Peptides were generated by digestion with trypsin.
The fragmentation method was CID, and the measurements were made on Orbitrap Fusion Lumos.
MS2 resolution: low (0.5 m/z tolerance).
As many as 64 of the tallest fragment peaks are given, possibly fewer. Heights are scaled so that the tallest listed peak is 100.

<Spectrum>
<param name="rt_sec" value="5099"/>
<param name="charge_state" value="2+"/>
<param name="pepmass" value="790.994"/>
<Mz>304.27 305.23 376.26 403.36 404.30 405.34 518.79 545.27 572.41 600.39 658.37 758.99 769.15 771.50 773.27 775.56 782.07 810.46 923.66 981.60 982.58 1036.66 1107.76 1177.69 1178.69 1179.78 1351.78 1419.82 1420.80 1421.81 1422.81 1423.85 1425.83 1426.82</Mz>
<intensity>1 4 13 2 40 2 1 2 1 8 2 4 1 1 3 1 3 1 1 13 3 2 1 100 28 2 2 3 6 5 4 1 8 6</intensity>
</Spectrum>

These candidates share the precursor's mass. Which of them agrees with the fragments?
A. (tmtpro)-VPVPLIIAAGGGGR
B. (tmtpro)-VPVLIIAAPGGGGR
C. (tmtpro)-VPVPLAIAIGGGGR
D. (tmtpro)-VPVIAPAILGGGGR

Answer: A
Matched b and y ions by option: 12 for A, 6 for B, 8 for C and 6 for D.

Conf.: confident
Matched peaks: 403.36 y(5), 981.60 y(11), 1177.69 y(13) +PV, 404.30 b(1) +(tmtpro)-V, 600.39 b(3) +PV, 923.66 b(6) +PLI, 1036.66 b(7) +I, 1107.76 b(8) +A, 376.26 a(1), 572.41 a(3), 782.07 p-H2O++, 405.34 b(1) M+1, 982.58 y(11) M+1